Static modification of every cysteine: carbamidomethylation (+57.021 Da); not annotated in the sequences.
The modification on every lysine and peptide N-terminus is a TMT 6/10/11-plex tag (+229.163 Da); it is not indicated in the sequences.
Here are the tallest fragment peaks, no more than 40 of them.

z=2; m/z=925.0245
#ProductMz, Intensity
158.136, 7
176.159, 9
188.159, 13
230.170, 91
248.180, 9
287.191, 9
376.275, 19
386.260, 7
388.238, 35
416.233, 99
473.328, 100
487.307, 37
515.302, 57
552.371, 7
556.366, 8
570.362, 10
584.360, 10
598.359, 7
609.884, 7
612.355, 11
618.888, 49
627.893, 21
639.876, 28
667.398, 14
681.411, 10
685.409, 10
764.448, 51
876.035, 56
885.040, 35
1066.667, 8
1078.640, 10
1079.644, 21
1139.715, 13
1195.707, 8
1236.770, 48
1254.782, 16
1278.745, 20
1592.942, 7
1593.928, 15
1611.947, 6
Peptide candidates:
* GEVPPKET(ph)PK [99%]
Chemical formula: C72[13C]12H141N15[15N]3O25P
Calculated monoisotopic mass: 1848.0367 Da
Cleavages seen: 8 of 9
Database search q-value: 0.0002
Source protein: MARCKS-related protein (MARCKSL1, P49006)
Position in protein: 78-87
Observed mass: 1848.034 Da
Residues the ladder does not order: P5-K6
Fragment matches:
- y2, 473.328
- b2, 416.233
- cleaved tag, 230.170
- b3, 515.302
- prec-H3PO4^2, 876.035
- y7-H3PO4^2, 618.888
- y7-H3PO4, 1236.770
- a3, 487.307
- a2, 388.238
- b8-H3PO4^2, 639.876
- b8-H3PO4, 1278.745
- y1, 376.275
- y6-H3PO4, 1139.715
- b4, 612.355
- y4-H3PO4, 685.409
- y6-H3PO4^2, 570.362
- int. PPKE, 681.411
- a4, 584.360
- b1, 287.191
- y3-H3PO4, 556.366
- b6, 1066.667
- b7, 1195.707
- b7^2, 598.359
- int. PPK, 552.371

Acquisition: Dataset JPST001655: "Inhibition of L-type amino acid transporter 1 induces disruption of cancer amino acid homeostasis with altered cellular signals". Species: Homo sapiens. Sample conditions: material: biliary tract cancer cells; strain: KKU-100; time: 30 min; extract: Fe(III)-IMAC phosphopeptide enrichment. For digestion, trypsin was used. The instrument in this experiment was Q Exactive.